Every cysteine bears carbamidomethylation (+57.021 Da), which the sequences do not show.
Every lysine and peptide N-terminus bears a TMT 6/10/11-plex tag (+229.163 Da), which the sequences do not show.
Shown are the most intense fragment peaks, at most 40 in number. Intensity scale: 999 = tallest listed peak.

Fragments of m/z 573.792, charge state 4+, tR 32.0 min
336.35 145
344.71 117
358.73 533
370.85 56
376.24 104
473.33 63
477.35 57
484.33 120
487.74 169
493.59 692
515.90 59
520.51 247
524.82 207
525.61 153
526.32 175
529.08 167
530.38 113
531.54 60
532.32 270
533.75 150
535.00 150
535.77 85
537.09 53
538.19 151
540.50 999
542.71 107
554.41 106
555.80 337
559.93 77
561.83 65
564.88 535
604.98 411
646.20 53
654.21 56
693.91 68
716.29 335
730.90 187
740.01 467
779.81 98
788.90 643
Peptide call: SSQPSPTAVPASDS[+79.9663]PPTK (prob. 0.80); or SSQPSPT[+79.9663]AVPASDSPPTK (prob. 0.05); or SSQPSPTAVPAS[+79.9663]DSPPTK (prob. 0.05)
The peaks do not settle the modification site.
Organism: Homo sapiens; Observed mass: 2291.139 Da
Fragment annotation under the best match: 376.24 y1 | 477.35 y2 | 336.35 y4(2+) | 604.98 y9(2+) | 788.90 y13(2+) | 532.32 b3 | 716.29 b5 | 542.71 b9(2+) | 370.85 y5-H3PO4(2+) | 555.80 y9-H3PO4(2+) | 533.75 b9-H2O(2+) | 740.01 y13-H3PO4(2+) or y12(2+)

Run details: Sampled organism(s): Homo sapiens. Sample details: strain: HEK293T; material: cells; extract: phosphopeptide enrichment (Fe-NTA); fraction: 5. Cleavage enzyme: trypsin. Mass spectrometer: Orbitrap Fusion Lumos. Fragmentation method: CID. Fragments were measured at unit resolution, so match them within 0.5 m/z.